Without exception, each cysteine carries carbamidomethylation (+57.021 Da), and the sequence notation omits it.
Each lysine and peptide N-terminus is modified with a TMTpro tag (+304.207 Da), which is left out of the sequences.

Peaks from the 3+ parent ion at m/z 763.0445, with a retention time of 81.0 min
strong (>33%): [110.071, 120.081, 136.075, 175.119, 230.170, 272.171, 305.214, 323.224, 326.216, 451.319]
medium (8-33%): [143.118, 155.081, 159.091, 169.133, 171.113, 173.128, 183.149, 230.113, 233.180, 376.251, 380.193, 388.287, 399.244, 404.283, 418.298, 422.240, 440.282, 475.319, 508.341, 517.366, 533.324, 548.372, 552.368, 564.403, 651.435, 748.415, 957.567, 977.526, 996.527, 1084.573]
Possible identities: none found
Precursor neutral mass: 2286.112 Da

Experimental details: Sample organism: Homo sapiens. The protease here was trypsin. Acquisition: HCD on Orbitrap Exploris 480.